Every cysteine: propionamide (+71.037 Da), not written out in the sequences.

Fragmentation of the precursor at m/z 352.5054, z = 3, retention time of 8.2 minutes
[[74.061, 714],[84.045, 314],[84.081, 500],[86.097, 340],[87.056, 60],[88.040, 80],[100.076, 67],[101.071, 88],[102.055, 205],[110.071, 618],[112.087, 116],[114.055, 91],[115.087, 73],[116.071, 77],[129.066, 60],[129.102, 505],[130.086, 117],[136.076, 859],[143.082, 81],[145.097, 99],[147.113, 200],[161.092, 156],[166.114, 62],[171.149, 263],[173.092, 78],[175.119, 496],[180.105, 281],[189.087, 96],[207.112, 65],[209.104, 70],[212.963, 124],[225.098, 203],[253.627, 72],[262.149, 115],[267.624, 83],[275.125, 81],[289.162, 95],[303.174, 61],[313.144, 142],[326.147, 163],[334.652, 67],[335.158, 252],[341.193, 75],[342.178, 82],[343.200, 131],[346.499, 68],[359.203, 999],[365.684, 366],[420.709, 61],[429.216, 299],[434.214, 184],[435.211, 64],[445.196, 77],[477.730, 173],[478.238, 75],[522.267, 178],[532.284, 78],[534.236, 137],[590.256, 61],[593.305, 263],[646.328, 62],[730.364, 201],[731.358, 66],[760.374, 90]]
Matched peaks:
- 175.119: y1 +R
- 262.149: y2 +S
- 359.203: y3 +P
- 180.105: y3^2+
- 522.267: y4 +Y
- 593.305: y5 +A
- 730.364: y6 +H
- 365.684: y6^2+
- 434.214: y7^2+ +H
- 477.730: y8^2+ +S
- 189.087: b2 +TS
- 326.147: b3 +H
- 534.236: b5 +HA
- 267.624: b5^2+
- 341.193: y3-H2O
- 342.178: y3-NH3
- 445.196: b4-H2O
- 74.061: a1
- 161.092: a2
- 346.499: prec-H2O^3+
- 209.104: internal HA
- 225.098: internal SH
- 275.125: internal HH
- 110.071: imm(H)
- 112.087: imm(R-NH3)
- 136.076: imm(Y)
Candidates:
  TSHHAYPSR: confident
Calculated monoisotopic mass: 1054.4944 Da | Precursor error: -0.1 ppm | Explained intensity: 57% | Bonds covered: 8 of 8 | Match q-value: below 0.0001 | Source protein: Androgen induced 1 (AIG1, A0AAA9SA77) | Taxon: Bos taurus | Order taken from the database: none

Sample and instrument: The analysed material came from Bos taurus. Sample conditions: strain: German Holstein; material: kidney cortex and medulla; medium: total mixed ration, 15% crude protein. Digestion of the proteins employed trypsin. Measured on Q Exactive HF.